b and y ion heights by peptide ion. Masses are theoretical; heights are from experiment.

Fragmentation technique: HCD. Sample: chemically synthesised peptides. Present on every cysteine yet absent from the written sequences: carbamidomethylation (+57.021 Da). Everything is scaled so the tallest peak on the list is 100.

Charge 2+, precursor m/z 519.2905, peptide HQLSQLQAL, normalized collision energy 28
    peak(132.102, 41) = y(1)
    peak(203.139, 48) = y(2)
    peak(266.125, 9) = b(2)
    peak(297.653, 8) = b(5)^2
    peak(331.198, 7) = y(3)
    peak(354.195, 45) = b(6)^2
    peak(379.209, 10) = b(3)
    peak(418.225, 16) = b(7)^2
    peak(453.743, 30) = b(8)^2
    peak(466.241, 10) = b(4)
    peak(594.299, 100) = b(5)
    peak(707.383, 69) = b(6)
    peak(835.442, 64) = b(7)
    peak(906.479, 27) = b(8)

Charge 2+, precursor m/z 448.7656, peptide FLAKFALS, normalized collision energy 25
    peak(106.050, 24) = y(1)
    peak(219.134, 7) = y(2)
    peak(261.160, 28) = b(2)
    peak(332.197, 6) = b(3)
    peak(396.244, 5) = b(7)^2
    peak(460.292, 6) = b(4)
    peak(565.334, 6) = y(5)
    peak(636.372, 100) = y(6)
    peak(678.397, 32) = b(6)
    peak(749.456, 15) = y(7)
    peak(791.481, 25) = b(7)

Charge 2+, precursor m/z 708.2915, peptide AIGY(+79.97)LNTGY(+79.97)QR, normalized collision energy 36
    peak(175.119, 100) = y(1)
    peak(185.128, 17) = b(2)
    peak(242.150, 34) = b(3)
    peak(485.180, 35) = b(4)
    peak(546.207, 13) = y(3)
    peak(603.229, 58) = y(4)
    peak(704.276, 59) = y(5)
    peak(818.319, 75) = y(6)
    peak(931.403, 55) = y(7)
    peak(1231.454, 53) = y(9)

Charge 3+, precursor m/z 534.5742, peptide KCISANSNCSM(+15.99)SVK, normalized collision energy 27
    peak(147.113, 38) = y(1)
    peak(246.181, 6) = y(2)
    peak(289.133, 6) = b(2)
    peak(333.213, 20) = y(3)
    peak(337.668, 9) = b(6)^2
    peak(364.159, 22) = y(6)^2
    peak(381.184, 14) = b(7)^2
    peak(402.217, 29) = b(3)
    peak(421.181, 18) = y(7)^2
    peak(438.206, 11) = b(8)^2
    peak(464.697, 18) = y(8)^2
    peak(480.249, 22) = y(4)
    peak(489.249, 19) = b(4)
    peak(518.221, 15) = b(9)^2
    peak(521.718, 7) = y(9)^2
    peak(560.286, 68) = b(5)
    peak(567.281, 82) = y(5)
    peak(657.295, 24) = y(12)^2
    peak(674.329, 58) = b(6)
    peak(727.311, 100) = y(6)
    peak(728.305, 36) = b(13)^2
    peak(737.310, 7) = y(13)^2
    peak(761.361, 25) = b(7)
    peak(841.354, 43) = y(7)
    peak(875.404, 10) = b(8)
    peak(928.386, 20) = y(8)
    peak(1035.435, 2) = b(9)

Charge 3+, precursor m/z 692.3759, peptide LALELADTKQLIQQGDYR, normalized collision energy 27
    peak(175.119, 14) = y(1)
    peak(185.128, 58) = b(2)
    peak(298.213, 28) = b(3)
    peak(338.182, 45) = y(2)
    peak(427.255, 28) = b(4)
    peak(440.220, 5) = y(7)^2
    peak(510.231, 20) = y(4)
    peak(540.339, 5) = b(5)
    peak(542.306, 6) = b(10)^2
    peak(598.848, 5) = b(11)^2
    peak(611.376, 4) = b(6)
    peak(624.838, 12) = y(10)^2
    peak(638.289, 31) = y(5)
    peak(675.362, 31) = y(11)^2
    peak(732.876, 38) = y(12)^2
    peak(766.348, 61) = y(6)
    peak(768.394, 92) = y(13)^2
    peak(824.936, 100) = y(14)^2
    peak(879.432, 29) = y(7)
    peak(889.458, 73) = y(15)^2
    peak(946.000, 78) = y(16)^2
    peak(981.518, 29) = y(17)^2
    peak(992.516, 17) = y(8)
    peak(1083.604, 13) = b(10)
    peak(1120.575, 6) = y(9)
    peak(1196.688, 17) = b(11)

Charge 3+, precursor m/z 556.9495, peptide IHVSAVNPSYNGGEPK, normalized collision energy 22
    peak(147.113, 2) = y(1)
    peak(244.166, 14) = y(2)
    peak(251.150, 9) = b(2)
    peak(301.151, 2) = y(6)^2
    peak(304.182, 3) = b(6)^2
    peak(350.219, 6) = b(3)
    peak(361.203, 12) = b(7)^2
    peak(382.682, 4) = y(7)^2
    peak(409.730, 8) = b(8)^2
    peak(430.230, 8) = y(4)
    peak(453.246, 11) = b(9)^2
    peak(474.725, 100) = y(9)^2
    peak(487.251, 11) = y(5)
    peak(508.288, 18) = b(5)
    peak(531.746, 15) = y(10)^2
    peak(534.777, 2) = b(10)^2
    peak(591.799, 2) = b(11)^2
    peak(601.294, 29) = y(6)
    peak(607.356, 36) = b(6)
    peak(620.309, 1) = b(12)^2
    peak(709.849, 2) = y(14)^2
    peak(713.341, 2) = b(14)^2
    peak(721.399, 61) = b(7)
    peak(764.357, 44) = y(7)
    peak(778.379, 3) = y(15)^2
    peak(851.389, 16) = y(8)
    peak(905.484, 5) = b(9)
    peak(948.442, 36) = y(9)
    peak(1062.485, 2) = y(10)